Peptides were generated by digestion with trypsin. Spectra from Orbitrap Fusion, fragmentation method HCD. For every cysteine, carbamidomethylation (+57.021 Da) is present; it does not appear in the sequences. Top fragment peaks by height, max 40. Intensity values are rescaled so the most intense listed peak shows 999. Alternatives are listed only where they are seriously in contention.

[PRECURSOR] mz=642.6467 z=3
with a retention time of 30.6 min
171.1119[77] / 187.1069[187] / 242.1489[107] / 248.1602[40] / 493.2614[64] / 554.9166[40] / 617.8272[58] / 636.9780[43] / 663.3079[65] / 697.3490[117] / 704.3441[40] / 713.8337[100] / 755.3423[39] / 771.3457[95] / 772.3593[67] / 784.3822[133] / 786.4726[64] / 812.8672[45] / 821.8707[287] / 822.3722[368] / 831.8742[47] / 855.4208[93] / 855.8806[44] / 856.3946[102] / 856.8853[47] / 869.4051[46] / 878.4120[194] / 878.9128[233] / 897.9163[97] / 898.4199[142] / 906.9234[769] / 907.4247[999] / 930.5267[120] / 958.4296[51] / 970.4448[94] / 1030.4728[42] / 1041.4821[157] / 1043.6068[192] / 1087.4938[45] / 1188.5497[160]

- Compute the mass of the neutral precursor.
  Neutral mass: 1924.918 Da; formula: (m/z − 1.00728) × 3.

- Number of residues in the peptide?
  It has 19 residues.

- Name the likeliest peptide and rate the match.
  IGLTDTHFADASGFSSATK
Assignment confidence: 99%

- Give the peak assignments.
  248.1602 is y2, 493.2614 is y5, 697.3490 is y7, 784.3822 is y8, 855.4208 is y9, 970.4448 is y10, 1041.4821 is y11, 1188.5497 is y12, 663.3079 is y13^2, 713.8337 is y14^2, 771.3457 is y15^2, 821.8707 is y16^2, 878.4120 is y17^2, 906.9234 is y18^2, 171.1119 is b2, 812.8672 is y16-18^2, 869.4051 is y17-18^2, 897.9163 is y18-18^2, 822.3722 is y16^2 iso1, 878.9128 is y17^2 iso1, 898.4199 is y18-18^2 iso1, 907.4247 is y18^2 iso1

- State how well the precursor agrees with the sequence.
  The calculated m/z comes out at 642.6462, for an error of +0.8 ppm.

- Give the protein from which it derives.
  D-alanyl-D-alanine carboxypeptidase DacA (dacA, A0A0D8FVN9), residues 223 to 241.

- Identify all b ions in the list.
  b2.

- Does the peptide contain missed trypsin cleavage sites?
  Zero missed sites.